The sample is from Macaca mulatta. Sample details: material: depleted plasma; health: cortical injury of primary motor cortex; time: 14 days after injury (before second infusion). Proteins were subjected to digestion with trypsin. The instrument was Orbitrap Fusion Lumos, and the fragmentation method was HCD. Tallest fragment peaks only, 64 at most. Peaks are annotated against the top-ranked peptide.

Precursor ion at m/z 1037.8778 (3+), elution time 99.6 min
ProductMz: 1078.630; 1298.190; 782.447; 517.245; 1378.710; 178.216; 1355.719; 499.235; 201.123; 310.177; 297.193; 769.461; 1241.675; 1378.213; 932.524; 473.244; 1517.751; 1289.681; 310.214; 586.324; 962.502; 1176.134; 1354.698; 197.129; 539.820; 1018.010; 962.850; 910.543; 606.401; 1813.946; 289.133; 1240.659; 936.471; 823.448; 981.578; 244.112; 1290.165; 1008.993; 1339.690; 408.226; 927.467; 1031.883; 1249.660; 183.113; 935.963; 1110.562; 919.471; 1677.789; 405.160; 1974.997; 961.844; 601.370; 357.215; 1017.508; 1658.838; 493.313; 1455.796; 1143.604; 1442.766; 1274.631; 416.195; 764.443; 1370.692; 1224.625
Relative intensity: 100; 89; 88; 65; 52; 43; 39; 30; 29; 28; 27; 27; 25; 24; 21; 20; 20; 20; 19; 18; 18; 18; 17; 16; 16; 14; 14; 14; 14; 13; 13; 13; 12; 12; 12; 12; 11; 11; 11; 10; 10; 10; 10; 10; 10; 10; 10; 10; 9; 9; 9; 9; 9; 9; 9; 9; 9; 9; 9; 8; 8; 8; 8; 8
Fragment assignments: y2 at 310.177; y3 at 473.244; y4 at 586.324; y6 at 782.447; y7 at 910.543; y8 at 981.578; y9 at 1078.630; y9++ at 539.820; y11 at 1355.719; y20++ at 1176.134; y21++ at 1249.660; y22++ at 1298.190; y23++ at 1378.213; y24+++ at 961.844; b3 at 357.215; b4 at 517.245; b11 at 1339.690; b16++ at 935.963; b17++ at 1017.508; y21-H2O++ at 1240.659; y22-NH3++ at 1289.681; b4-H2O at 499.235; b16-NH3++ at 927.467; b17-NH3++ at 1008.993; a2 at 201.123; precursor-H2O+++ at 1031.883; internal PV at 197.129; internal KC[Carbamidomethyl] at 289.133; internal PAK at 297.193; internal PVL at 310.214; internal C[Carbamidomethyl]PF at 405.160; internal PAKPV at 493.313; internal PAKPVL at 606.401; b16++ isotope at 936.471; b17++ isotope at 1018.010; y23++ isotope at 1378.710
First choice: EVKC[Carbamidomethyl]PFPLRPDNGFVNYPAKPVLYYK
Posterior probability: 99%
Modified residues: carbamidomethylation on C4; Formula: C148H219N35O37S; Intensity explained: 70%; Bond coverage: 15 of 25; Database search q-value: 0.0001; Organism: Macaca mulatta; Precursor neutral mass: 3110.612 Da